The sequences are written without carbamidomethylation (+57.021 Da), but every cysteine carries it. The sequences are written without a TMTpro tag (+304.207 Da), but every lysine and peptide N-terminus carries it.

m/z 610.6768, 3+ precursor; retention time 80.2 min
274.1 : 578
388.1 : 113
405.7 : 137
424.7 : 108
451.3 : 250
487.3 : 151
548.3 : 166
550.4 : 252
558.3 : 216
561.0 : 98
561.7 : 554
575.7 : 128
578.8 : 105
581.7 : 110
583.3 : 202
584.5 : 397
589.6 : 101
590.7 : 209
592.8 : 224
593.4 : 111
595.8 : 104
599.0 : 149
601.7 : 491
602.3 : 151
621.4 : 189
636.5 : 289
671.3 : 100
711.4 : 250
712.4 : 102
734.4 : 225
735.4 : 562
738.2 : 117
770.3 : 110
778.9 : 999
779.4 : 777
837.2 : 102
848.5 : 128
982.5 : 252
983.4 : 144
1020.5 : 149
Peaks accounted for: 274.1 is y2 +VR | 583.3 is y5 +GHD | 711.4 is y6 +Q | 405.7 is y7^2+ +V | 982.5 is y9 +GD | 548.3 is y10^2+ +I | 671.3 is y12^2+ +FV | 636.5 is b3 +IAF | 735.4 is b4 +V | 848.5 is b5 +I | 1020.5 is b7 +GD | 778.9 is b12^2+ | 712.4 is y6 13C | 983.4 is y9 13C
Best hit: IAFVIGDVQGHDVR, 99%
Bonds covered: 8 of 13; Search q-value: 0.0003; Protein's organism: Streptomyces formicae; Precursor neutral mass: 1829.009 Da

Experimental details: The sample was sourced from Streptomyces formicae. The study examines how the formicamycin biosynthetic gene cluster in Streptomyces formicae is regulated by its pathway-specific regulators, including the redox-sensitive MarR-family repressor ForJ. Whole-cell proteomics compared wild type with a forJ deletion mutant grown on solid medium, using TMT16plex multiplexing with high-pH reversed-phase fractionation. Recorded for this sample: material: whole-cell biomass; medium: SFM agar; time: 5 days growth. Peptides were generated by digestion with trypsin. Which instrument and fragmentation? Orbitrap Eclipse and CID. Fragment m/z values are accurate only to about 0.5.